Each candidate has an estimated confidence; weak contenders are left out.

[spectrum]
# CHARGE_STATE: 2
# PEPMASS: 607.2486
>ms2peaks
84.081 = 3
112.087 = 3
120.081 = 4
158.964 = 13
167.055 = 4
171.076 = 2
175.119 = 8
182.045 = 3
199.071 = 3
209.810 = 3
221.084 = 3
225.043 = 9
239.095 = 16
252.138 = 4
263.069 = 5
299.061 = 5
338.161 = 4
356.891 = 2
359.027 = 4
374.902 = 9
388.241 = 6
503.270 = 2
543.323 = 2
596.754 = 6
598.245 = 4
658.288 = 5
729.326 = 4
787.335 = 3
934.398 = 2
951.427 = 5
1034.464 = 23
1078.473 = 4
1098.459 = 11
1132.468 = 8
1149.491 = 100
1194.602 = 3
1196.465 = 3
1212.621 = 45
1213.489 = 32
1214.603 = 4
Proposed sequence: DM[Oxidation]FEGDDGRR
Reliability: confident, 99%
Intensity explained: 32% | Bonds covered: 6 of 9 | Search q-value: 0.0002 | Protein: Putative sensor protein (NVIE_001930, A0A060HLB0) | Location: 202-211 | Order not fixed by the main ion series: F3-E4, G5-D6, G8-R9
Interpreted peaks:
112.087	imm. R-NH3
120.081	imm. F
175.119	y1
199.071	b2-CH4SO
263.069	b2
338.161	y6 2+
388.241	y3
503.270	y4
598.245	precursor-H2O 2+
658.288	y6-NH3
787.335	y7-NH3
934.398	y8-NH3
951.427	y8
1034.464	y9-CH4SO
1098.459	y9
1213.489	precursor

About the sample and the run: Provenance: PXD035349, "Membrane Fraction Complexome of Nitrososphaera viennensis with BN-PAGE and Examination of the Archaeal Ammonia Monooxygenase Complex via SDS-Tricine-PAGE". The sample is from Nitrososphaera viennensis EN76. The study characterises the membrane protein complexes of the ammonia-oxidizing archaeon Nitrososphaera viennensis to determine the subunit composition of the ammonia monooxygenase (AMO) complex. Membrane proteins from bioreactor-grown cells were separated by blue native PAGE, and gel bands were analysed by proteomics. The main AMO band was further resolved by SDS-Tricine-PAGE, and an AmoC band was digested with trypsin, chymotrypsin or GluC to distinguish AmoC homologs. Membrane fractions were isolated by ultracentrifugation, solubilised with DDM and separated by 3-12% BN-PAGE or 15% SDS-Tricine-PAGE. Gel bands were reduced, alkylated and digested with trypsin, chymotrypsin or GluC, then desalted on C18 StageTips. Analysis by nanoLC-MS/MS on a Q Exactive HF-X with HCD. Experimental condition: strain: EN76; material: membrane fraction; medium: freshwater medium with ammonium chloride and pyruvate; setting: continuous bioreactor culture; extract: n-dodecyl-beta-D-maltoside solubilised membrane proteins, gel bands. The proteins were cleaved with trypsin. Fragment m/z values are singly charged equivalents where a charge could be assigned, and as recorded otherwise.